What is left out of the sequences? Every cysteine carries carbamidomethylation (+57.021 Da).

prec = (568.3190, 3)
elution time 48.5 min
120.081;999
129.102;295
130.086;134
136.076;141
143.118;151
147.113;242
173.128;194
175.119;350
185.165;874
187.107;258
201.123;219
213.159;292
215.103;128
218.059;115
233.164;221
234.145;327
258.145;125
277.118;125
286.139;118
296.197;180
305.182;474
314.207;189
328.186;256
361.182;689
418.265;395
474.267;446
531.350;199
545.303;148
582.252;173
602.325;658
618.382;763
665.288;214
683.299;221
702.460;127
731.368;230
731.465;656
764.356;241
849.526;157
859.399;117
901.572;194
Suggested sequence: VIDVGCGTGILSIIASK
How sure: 99%
Formula: C74H131N19O24S | Theoretical neutral mass: 1701.9335 Da | Error: +1.0 ppm | Backbone bonds with an ion: 11 of 16 | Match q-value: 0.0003 | Species: Acetivibrio thermocellus | Measured neutral mass: 1701.935 Da | Order not fixed by the main ion series: V1-I2, V4-T8
Fragment ions: y(1)-H2O at 129.10, y(1)-NH3 at 130.09, y(1) at 147.11, a(2) at 185.17, internal DV-CO at 187.11, y(4)-NH3^2 at 201.12, b(2) at 213.16, internal DV at 215.10, internal GC at 218.06, y(2) at 234.15, internal ILS-H2O at 296.20, y(3) at 305.18, internal ILS at 314.21, b(3) at 328.19, y(4) at 418.27, y(5) at 531.35, y(6) at 618.38, y(7) at 731.47, b(9) at 859.40, y(9) at 901.57

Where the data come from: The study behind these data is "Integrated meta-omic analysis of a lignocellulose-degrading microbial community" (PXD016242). The sample: organism: SEM1b microbial consortium (Ruminiclostridium thermocellum, Coprothermobacter proteolyticus, Methanothermobacter thermautotrophicus and others); material: cells from culture; medium: spruce cellulose medium; time: 13 h. The enzyme used for digestion was trypsin. Acquisition: HCD on Q Exactive.